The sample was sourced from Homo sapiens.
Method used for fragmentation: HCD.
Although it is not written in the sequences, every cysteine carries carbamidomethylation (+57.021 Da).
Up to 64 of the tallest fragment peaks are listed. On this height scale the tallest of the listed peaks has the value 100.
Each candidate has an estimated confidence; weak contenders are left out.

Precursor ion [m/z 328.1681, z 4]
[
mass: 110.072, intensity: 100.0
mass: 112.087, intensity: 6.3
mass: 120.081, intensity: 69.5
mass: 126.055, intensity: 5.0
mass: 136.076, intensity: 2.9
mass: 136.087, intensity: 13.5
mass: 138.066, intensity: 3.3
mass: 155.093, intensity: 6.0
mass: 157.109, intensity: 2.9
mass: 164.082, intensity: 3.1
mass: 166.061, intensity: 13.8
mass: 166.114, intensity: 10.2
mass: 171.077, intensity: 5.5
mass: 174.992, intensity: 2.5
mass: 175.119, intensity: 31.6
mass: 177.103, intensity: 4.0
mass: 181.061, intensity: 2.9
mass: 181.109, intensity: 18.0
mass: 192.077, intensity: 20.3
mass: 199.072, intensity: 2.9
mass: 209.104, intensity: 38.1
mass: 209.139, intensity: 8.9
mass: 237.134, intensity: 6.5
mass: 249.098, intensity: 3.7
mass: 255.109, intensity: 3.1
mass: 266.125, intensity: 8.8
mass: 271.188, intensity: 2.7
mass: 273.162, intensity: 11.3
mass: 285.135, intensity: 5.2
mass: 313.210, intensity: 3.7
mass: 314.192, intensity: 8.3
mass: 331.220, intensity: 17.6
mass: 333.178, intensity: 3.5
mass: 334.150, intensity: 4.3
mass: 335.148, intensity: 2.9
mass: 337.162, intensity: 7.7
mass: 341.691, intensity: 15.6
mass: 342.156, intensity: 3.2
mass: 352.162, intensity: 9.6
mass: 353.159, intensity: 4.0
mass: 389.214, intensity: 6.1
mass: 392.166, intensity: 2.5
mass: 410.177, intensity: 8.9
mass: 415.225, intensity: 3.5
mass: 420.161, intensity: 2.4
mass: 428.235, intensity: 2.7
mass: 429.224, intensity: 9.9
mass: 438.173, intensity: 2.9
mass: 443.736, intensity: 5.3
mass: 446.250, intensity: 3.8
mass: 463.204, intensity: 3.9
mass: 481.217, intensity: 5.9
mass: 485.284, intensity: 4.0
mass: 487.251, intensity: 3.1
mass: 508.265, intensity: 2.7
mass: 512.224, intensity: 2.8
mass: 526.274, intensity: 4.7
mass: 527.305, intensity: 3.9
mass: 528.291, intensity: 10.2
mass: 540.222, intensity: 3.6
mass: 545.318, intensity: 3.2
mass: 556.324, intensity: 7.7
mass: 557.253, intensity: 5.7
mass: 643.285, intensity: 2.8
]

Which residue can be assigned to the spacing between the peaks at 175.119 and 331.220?
Here the gap is 156.101, a match for arginine (R) with its residue mass of 156.101.

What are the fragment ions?
immonium H 110.07; immonium R-NH3 112.09; immonium F 120.08; y1-H2O 157.11; y2 2+ 166.11; y1 175.12; a2 181.11; b2 209.10; HV-CO internal 209.14; HV internal 237.13; HQ internal 266.13; y4 2+ 273.16; FH internal 285.14; y2-H2O 313.21; y2-NH3 314.19; y2 331.22; y5-NH3 2+ 333.18; HQS-H2O internal 335.15; b3 337.16; y5 2+ 341.69; GFH internal 342.16; HVD internal 352.16; HQS internal 353.16; HQSG internal 410.18; y6 2+ 415.23; y3-H2O 428.24; y3-NH3 429.22; y7 2+ 443.74; y3 446.25; b5-H2O 463.20; b5 481.22; y8 2+ 487.25; HVDR internal 508.27; y4-H2O 527.31; y4-NH3 528.29; y4 545.32

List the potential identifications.
1. AHQSGFHVDRR (confident)

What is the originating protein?
Isoleucine--tRNA ligase, cytoplasmic (IARS1, P41252), residues 72 to 82.